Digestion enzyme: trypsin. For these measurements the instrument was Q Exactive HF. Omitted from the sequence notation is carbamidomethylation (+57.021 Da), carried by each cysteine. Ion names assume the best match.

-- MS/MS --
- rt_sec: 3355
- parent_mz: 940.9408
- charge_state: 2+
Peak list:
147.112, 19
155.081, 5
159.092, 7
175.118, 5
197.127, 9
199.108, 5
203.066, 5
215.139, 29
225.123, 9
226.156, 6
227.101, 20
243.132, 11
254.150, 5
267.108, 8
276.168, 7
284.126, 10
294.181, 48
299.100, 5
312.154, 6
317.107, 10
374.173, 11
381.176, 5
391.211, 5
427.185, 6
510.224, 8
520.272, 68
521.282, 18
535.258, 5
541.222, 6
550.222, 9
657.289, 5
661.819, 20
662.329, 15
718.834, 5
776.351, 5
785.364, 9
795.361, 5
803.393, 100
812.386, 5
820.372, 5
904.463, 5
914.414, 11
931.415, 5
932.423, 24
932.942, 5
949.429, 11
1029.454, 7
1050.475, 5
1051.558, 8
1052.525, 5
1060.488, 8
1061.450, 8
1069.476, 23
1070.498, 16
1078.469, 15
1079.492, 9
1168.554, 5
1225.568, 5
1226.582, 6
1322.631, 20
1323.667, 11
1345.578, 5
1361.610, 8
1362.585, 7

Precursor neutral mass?
First m/z − 1.00728, then × 2: 1879.867 Da.

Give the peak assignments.
147.112	y1
155.081	int(PG)
199.108	int(EP-CO)
203.066	int(SD)
215.139	a2
225.123	b2-H2O
227.101	int(EP)
243.132	b2
254.150	int(PGV)
267.108	int(HE)
276.168	y2-H2O
294.181	y2
312.154	b3-H2O
317.107	int(SDN)
381.176	int(PGEP)
427.185	b4-H2O
520.272	y4
535.258	y9²⁺
541.222	b5-H2O
661.819	y12²⁺
718.834	y13²⁺
776.351	y14²⁺
785.364	y7-H2O
795.361	b8-NH3
803.393	y7
812.386	b8
914.414	y8-H2O
931.415	b9-H2O
932.423	y8
949.429	b9
1050.475	a10
1060.488	b10-H2O
1061.450	b10-NH3
1069.476	y9
1078.469	b10
1168.554	y10
1225.568	y11
1226.582	y11 13C
1322.631	y12
1361.610	b13

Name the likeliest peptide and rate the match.
ELSDNPGVHEPGEPEFK [85%] / EISDNPGVHEPGEPEFK [10%]

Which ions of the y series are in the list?
y1, y2, y4, y7, y8, y9, y10, y11, y12, y13 and y14.

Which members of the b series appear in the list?
b2, b8, b9, b10 and b13.

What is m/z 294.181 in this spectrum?
m/z: 294.181 | Ion: y2 | Description: the last 2 residues (FK), charge 1+

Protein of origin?
Carboxypeptidase E (CPE, P16870), residues 92 to 108 (not unique: other genes encoding it, 1).